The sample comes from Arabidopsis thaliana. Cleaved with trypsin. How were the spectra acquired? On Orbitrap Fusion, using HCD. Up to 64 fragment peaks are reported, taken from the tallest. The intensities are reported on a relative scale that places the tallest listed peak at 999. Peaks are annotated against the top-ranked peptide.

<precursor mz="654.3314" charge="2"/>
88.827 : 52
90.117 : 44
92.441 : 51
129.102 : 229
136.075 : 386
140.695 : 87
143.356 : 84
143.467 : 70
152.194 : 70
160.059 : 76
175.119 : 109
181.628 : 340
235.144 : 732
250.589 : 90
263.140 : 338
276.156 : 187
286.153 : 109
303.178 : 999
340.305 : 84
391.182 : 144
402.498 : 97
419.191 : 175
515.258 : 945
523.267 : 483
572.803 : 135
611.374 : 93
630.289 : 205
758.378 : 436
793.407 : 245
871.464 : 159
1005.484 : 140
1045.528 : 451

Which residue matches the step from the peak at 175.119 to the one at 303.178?
The gap comes to 128.059. The residue that fits is glutamine (Q), residue mass 128.059.

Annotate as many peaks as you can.
175.12: y1, 303.18: y2, 515.26: y4, 630.29: y5, 758.38: y6, 871.46: y7, 1045.53: y9, 523.27: y9²⁺, 572.80: y10²⁺, 263.14: b2, 793.41: b7, 1005.48: b9, 286.15: y2-NH3, 419.19: b4-H2O, 235.14: a2, 136.08: imm. Y

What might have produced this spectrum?
YVSSIKDPDQR, near certain, 99%

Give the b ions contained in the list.
b2, b7 and b9.

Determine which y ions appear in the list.
y1, y2, y4, y5, y6, y7, y9 and y10.

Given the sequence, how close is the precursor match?
The calculated value is m/z 654.3331, and the resulting error is -2.7 ppm.